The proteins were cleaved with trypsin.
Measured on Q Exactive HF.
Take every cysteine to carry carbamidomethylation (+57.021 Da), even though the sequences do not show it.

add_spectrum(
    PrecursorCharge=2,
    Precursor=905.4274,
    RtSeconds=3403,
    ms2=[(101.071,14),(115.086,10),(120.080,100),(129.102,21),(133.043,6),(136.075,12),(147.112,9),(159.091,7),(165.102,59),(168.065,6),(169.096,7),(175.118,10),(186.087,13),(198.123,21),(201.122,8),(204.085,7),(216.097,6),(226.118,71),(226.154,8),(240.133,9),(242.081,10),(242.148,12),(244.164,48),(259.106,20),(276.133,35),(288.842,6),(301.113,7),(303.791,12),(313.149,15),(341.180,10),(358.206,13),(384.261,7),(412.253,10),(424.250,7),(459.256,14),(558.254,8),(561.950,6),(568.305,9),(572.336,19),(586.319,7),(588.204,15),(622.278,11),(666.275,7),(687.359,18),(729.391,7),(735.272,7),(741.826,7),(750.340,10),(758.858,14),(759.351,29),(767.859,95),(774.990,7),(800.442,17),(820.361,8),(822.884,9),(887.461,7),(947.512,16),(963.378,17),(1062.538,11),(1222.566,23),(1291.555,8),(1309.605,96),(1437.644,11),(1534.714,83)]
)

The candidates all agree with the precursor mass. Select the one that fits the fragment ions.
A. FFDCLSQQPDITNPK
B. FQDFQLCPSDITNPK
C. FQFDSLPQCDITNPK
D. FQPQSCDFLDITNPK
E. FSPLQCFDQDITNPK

The peptide is FQPQSCDFLDITNPK (D).

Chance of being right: 99%
Interpreted peaks:
imm(Q) 101.071
imm(F) 120.080
y1-H2O+ 129.102
imm(C(cam)) 133.043
y1+ 147.112
QP-CO internal 198.123
QS internal 216.097
QP internal 226.118
y2-H2O+ 226.154
y2+ 244.164
b2-NH3+ 259.106
b2+ 276.133
PQS internal 313.149
y3-NH3+ 341.180
y3+ 358.206
y4+ 459.256
y5+ 572.336
PQSCD internal 588.204
y6+ 687.359
PQSCDF internal 735.272
y13-H2O++ 758.858
y13-NH3++ 759.351
y13++ 767.859
y7+ 800.442
y14-H2O++ 822.884
y8+ 947.512
y9+ 1062.538
y10+ 1222.566
y11+ 1309.605
y12+ 1437.644
y13+ 1534.714